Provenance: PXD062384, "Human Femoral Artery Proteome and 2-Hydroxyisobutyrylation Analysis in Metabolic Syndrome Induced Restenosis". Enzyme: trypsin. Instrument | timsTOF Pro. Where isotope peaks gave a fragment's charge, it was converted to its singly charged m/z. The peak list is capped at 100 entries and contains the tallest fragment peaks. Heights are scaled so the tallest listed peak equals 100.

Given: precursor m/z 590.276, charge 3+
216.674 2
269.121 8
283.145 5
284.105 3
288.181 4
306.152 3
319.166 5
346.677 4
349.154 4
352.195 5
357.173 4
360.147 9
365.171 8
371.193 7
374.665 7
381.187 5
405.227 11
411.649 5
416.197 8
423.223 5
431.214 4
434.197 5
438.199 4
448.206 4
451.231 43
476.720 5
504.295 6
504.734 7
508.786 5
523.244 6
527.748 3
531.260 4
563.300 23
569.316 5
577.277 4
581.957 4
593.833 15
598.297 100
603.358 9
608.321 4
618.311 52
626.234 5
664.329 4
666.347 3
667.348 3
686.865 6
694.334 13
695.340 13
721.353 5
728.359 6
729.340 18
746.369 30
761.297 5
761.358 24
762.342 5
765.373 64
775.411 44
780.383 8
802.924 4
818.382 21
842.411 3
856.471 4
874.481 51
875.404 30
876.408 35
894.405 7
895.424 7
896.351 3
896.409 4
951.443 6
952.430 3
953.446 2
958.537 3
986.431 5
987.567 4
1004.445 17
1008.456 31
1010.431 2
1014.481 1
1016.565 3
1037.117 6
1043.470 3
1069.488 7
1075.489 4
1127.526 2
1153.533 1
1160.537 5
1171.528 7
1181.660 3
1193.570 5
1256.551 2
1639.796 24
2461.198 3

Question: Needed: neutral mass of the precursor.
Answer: 1767.806 Da, which is the difference m/z − 1.00728 multiplied by 3.

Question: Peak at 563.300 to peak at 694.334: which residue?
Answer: The two peaks differ by 131.034; this matches methionine (M), residue mass 131.040.

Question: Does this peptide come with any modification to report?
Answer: No, none.

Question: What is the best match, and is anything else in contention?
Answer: TLHPGGMAEGGYFFER
Conf.: very strong

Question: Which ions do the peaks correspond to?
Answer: [(451.231, "y3"), (598.297, "y4"), (761.358, "y5"), (381.187, "y5²⁺"), (818.382, "y6"), (875.404, "y7"), (438.199, "y7²⁺"), (1004.445, "y8"), (1075.489, "y9"), (352.195, "b3"), (563.300, "b6"), (694.334, "b7"), (765.373, "b8"), (894.405, "b9"), (951.443, "b10"), (1008.456, "b11"), (504.734, "b11²⁺"), (1171.528, "b12"), (434.197, "y3-NH3"), (986.431, "y8-H2O"), (876.408, "b9-H2O"), (405.227, "internal LHPG")]

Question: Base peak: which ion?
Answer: What appears at m/z 598.297 is y4, namely the last 4 residues (FFER), charge 1+.

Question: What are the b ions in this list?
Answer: b3, b6, b7, b8, b9, b10, b11 and b12.

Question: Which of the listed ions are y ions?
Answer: y3, y4, y5, y6, y7, y8 and y9.

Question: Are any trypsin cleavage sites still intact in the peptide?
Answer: No missed cleavages.